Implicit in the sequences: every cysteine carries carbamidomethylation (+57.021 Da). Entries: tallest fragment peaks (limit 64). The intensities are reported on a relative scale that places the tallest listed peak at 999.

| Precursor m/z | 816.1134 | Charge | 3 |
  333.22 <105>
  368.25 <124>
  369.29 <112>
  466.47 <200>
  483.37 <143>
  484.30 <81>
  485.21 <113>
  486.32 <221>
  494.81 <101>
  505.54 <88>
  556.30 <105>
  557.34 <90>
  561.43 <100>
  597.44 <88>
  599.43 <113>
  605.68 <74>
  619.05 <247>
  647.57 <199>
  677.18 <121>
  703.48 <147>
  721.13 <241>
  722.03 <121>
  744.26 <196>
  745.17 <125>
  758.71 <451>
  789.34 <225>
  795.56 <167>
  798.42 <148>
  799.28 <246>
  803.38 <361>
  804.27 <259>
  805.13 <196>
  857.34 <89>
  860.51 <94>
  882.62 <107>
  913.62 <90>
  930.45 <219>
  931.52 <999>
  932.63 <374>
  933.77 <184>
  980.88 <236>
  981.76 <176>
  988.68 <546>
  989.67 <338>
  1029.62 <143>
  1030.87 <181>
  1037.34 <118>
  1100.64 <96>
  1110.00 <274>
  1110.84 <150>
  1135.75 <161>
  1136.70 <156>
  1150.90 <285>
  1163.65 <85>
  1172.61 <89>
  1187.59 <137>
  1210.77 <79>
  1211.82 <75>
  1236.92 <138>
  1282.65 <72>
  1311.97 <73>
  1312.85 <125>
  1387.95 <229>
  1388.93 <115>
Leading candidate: VETGVIKPGMVVTFGPTGLSTEVK (prob. 50%) / VETGVLKPGMVVTFGPTGLSTEVK (prob. 50%)
Leucine and isoleucine cannot be told apart here.
Observed mass: 2445.318 Da
Fragment annotation, taking the likeliest candidate: {"931.52": "y9", "466.47": "y9 2+", "988.68": "y10 +G", "494.81": "y10 2+", "1135.75": "y11 +F", "619.05": "y12 2+ +T", "860.51": "y17 2+", "1030.87": "y20 2+ +VIK", "1110.00": "y22 2+ +TG", "486.32": "b5", "599.43": "b6 +I", "556.30": "b11 2+", "1210.77": "b12 +V", "605.68": "b12 2+", "1311.97": "b13 +T", "758.71": "b15 2+ +FG", "1150.90": "b23 2+", "913.62": "y9-H2O", "647.57": "b13-H2O 2+", "721.13": "b14-H2O 2+", "932.63": "y9 M+1", "989.67": "y10 M+1", "1211.82": "b12 M+1"}

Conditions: The sample originates from Populus tremula x Populus alba. Recorded for this sample: strain: INRA 717-1B4; material: leaf; extract: chitin bead affinity pull-down, SDS-PAGE gel slice in-gel tryptic digest. Proteins were digested with trypsin. Acquisition was done on LTQ Orbitrap Velos. Low-resolution MS/MS; allow 0.5 m/z on fragment masses.